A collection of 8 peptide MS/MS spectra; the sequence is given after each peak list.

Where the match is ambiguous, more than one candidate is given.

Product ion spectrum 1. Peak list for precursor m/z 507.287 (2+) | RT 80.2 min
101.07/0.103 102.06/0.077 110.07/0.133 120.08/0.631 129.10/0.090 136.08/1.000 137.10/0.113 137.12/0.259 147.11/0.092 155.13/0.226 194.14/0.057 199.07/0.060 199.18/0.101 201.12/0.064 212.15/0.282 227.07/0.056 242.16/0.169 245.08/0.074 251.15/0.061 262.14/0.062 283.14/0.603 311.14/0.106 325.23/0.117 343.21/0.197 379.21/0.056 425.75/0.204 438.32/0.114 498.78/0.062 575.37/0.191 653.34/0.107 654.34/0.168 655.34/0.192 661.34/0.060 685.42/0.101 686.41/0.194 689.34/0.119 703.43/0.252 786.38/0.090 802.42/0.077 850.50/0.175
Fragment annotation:
147.11: y1
262.14: y2
703.43: y6
850.50: y7
425.75: y7(2+)
311.14: b2
129.10: y1-H2O
685.42: y6-H2O
686.41: y6-NH3
283.14: a2
498.78: prec-NH3(2+)
120.08: imm. F
136.08: imm. Y
Ranked matches:
- YFKTIVDK [fairly confident]

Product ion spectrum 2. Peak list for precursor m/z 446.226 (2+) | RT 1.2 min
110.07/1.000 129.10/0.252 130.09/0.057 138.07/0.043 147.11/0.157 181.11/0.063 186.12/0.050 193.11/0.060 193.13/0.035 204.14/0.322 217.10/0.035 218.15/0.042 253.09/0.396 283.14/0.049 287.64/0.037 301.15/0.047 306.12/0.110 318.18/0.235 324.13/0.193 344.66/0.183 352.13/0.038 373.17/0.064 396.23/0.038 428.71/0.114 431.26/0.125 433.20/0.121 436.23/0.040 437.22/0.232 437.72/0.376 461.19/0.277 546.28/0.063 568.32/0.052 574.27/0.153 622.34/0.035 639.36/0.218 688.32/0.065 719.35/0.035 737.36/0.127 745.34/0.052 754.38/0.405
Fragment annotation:
147.11: y1
204.14: y2
318.18: y3
431.26: y4
568.32: y5
639.36: y6
754.38: y7
253.09: b2
324.13: b3
461.19: b4
574.27: b5
287.64: b5(2+)
688.32: b6
344.66: b6(2+)
745.34: b7
373.17: b7(2+)
129.10: y1-H2O
130.09: y1-NH3
186.12: y2-H2O
301.15: y3-NH3
622.34: y6-NH3
737.36: y7-NH3
306.12: b3-H2O
433.20: a4
546.28: a5
437.22: prec-H2O(2+)
437.72: prec-NH3(2+)
436.23: int(AHLN)
110.07: imm. H
Ranked matches:
- HDAHLNGK [confident]

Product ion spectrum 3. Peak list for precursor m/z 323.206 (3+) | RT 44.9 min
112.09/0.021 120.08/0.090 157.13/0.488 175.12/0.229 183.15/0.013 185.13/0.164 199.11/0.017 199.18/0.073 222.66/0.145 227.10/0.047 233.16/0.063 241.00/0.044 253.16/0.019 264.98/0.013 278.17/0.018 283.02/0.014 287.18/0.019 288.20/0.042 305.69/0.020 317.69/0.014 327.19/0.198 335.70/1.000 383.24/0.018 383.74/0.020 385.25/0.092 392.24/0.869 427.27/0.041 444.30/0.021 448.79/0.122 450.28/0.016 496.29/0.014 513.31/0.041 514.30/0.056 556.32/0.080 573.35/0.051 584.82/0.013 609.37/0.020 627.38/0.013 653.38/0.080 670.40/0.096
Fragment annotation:
175.12: y1
444.30: y3
222.66: y3(2+)
573.35: y4
287.18: y4(2+)
670.40: y5
335.70: y5(2+)
392.24: y6(2+)
448.79: y7(2+)
185.13: b2
427.27: y3-NH3
556.32: y4-NH3
278.17: y4-H2O(2+)
653.38: y5-NH3
327.19: y5-NH3(2+)
383.24: y6-H2O(2+)
383.74: y6-NH3(2+)
157.13: a2
199.11: int(PE-CO)
227.10: int(PE)
496.29: int(PELR)
112.09: imm. R-NH3
Ranked matches:
- ALLPELRR [confident]

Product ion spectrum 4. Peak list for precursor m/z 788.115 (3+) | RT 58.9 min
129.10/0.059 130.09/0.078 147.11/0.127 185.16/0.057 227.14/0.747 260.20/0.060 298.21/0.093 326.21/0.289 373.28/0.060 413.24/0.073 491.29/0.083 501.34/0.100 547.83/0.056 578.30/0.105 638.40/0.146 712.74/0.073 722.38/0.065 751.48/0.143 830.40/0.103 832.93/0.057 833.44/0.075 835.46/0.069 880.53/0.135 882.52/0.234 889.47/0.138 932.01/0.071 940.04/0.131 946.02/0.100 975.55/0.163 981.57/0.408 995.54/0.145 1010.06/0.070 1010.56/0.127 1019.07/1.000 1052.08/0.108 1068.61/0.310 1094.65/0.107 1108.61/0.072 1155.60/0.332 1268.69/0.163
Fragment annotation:
147.11: y1
260.20: y2
373.28: y3
501.34: y4
638.40: y5
751.48: y6
880.53: y7
981.57: y8
491.29: y8(2+)
1094.65: y9
547.83: y9(2+)
882.52: y15(2+)
940.04: y16(2+)
975.55: y17(2+)
1019.07: y18(2+)
1068.61: y19(2+)
712.74: y19(3+)
227.14: b2
326.21: b3
413.24: b4
1155.60: b11
578.30: b11(2+)
1268.69: b12
995.54: b18(2+)
1052.08: b19(2+)
1108.61: b20(2+)
129.10: y1-H2O
130.09: y1-NH3
1010.06: y18-H2O(2+)
1010.56: y18-NH3(2+)
298.21: a3
Ranked matches:
- [Acetyl]-ALVSADSRIAELLTELHQLIK [confident]

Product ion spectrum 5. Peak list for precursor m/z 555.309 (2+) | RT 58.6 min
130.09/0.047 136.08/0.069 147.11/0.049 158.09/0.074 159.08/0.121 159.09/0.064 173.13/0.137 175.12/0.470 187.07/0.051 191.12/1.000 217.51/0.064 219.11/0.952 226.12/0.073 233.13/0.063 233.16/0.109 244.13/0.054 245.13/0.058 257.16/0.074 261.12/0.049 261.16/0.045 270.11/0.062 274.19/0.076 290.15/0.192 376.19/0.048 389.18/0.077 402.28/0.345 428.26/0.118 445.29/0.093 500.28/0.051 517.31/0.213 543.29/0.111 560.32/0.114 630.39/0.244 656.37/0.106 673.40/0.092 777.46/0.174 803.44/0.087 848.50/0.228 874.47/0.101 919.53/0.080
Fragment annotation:
175.12: y1
274.19: y2
402.28: y3
517.31: y4
630.39: y5
777.46: y6
848.50: y7
919.53: y8
158.09: y1-NH3
257.16: y2-NH3
500.28: y4-NH3
290.15: int(AAF)
376.19: int(FID)
Ranked matches:
- [Carbamyl]-FAAFIDKVR [confident]

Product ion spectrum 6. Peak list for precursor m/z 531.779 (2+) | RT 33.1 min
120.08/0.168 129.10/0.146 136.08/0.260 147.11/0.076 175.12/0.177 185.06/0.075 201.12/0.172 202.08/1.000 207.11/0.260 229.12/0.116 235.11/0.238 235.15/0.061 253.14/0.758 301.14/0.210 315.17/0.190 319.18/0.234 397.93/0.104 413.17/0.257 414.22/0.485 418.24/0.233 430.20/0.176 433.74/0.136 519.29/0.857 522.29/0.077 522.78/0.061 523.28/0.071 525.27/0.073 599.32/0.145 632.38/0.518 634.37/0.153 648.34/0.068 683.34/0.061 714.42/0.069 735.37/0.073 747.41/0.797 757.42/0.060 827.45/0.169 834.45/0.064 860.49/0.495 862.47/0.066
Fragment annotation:
175.12: y1
319.18: y3
418.24: y4
519.29: y5
632.38: y6
747.41: y7
860.49: y8
202.08: b2
315.17: b3
430.20: b4
185.06: b2-NH3
413.17: b4-NH3
525.27: b5-H2O
522.29: prec-H2O(2+)
522.78: prec-NH3(2+)
201.12: int(TV)
229.12: int(LD)
523.28: prec-NH3(2+) iso1
Ranked matches:
- SNLDITVGSR picked at isotope +1 [fairly confident]

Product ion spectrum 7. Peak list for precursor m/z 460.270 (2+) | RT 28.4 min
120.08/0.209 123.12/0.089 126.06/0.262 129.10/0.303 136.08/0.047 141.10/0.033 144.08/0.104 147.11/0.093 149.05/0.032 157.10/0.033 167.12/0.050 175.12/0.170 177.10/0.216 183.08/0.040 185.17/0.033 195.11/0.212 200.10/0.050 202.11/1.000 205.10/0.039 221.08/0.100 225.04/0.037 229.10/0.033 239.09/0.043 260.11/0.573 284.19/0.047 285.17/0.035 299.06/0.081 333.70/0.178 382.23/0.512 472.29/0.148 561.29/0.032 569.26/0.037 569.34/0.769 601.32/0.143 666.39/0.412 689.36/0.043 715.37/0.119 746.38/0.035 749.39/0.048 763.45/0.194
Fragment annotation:
147.11: y1
472.29: y4
569.34: y5
285.17: y5(2+)
666.39: y6
333.70: y6(2+)
763.45: y7
382.23: y7(2+)
157.10: b1
129.10: a1
Ranked matches:
- [Carbamyl]-LPPPPDIK [fairly confident]

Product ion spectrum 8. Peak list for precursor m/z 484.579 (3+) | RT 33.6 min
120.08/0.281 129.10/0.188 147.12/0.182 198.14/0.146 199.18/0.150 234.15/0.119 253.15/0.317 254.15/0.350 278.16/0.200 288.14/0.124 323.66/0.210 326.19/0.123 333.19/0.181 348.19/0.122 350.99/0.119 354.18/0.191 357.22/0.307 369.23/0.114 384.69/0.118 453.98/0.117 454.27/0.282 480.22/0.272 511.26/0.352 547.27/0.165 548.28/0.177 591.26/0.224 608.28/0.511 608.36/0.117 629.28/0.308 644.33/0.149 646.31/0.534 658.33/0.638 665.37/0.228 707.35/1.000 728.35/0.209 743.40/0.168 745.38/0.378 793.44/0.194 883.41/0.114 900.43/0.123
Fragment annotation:
147.12: y1
234.15: y2
348.19: y3
511.26: y4
658.33: y5
900.43: y8
357.22: b3
454.27: b4
665.37: b7
333.19: b7(2+)
793.44: b8
129.10: y1-H2O
384.69: y6-H2O(2+)
883.41: y8-NH3
120.08: imm. F
Ranked matches:
- KLDPPGGQFYNSK picked at isotope +1 [fairly confident]

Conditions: The biological material was derived from Homo sapiens. Proteins were subjected to digestion with trypsin. Fragmentation by HCD.